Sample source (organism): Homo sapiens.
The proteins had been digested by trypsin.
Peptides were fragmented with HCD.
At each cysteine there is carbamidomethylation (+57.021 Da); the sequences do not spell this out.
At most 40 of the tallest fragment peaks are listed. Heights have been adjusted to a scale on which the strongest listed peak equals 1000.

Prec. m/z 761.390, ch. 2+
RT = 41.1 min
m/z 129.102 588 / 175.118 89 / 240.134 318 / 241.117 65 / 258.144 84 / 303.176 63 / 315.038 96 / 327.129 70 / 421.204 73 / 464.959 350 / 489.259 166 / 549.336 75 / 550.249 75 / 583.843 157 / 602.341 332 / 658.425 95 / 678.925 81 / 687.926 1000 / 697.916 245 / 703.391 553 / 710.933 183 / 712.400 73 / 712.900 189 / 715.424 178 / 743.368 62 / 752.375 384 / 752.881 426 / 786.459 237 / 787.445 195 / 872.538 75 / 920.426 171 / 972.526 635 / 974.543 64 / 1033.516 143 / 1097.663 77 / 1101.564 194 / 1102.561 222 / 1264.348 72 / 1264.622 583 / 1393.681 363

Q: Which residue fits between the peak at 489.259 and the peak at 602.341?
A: The match is leucine or isoleucine (L/I): gap 113.082, residue mass 113.084.

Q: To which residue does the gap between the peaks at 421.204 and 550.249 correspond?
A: A gap of 129.045 fits glutamate (E), residue mass 129.043.

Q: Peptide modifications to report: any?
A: No, none to report.

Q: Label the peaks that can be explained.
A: 972.526 (y8) | 1264.622 (y10) | 752.881 (p-NH3²⁺) | 752.375 (p-H2O²⁺) | 1393.681 (y11) | 602.341 (y4) | 240.134 (b2-H2O) | 786.459 (y6) | 1102.561 (y9 M+1) | 1101.564 (y9) | 715.424 (y5) | 920.426 (b8) | 489.259 (y3) | 1033.516 (b9) | 175.118 (y1) | 258.144 (b2) | 550.249 (b4) | 421.204 (b3) | 241.117 (b2-NH3) | 303.176 (y2)

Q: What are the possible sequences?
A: KEYEGEAILWQR (prob. 0.99)

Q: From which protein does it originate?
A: Protein phosphatase 1 regulatory inhibitor subunit 16B (PPP1R16B, Q96T49), residues 360 to 371.

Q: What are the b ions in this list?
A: b2, b3, b4, b8 and b9.

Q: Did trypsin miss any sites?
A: 1, located after K1.

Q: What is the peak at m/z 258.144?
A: The signal at m/z 258.144 is annotated b2: the first 2 residues (KE), charge 1+.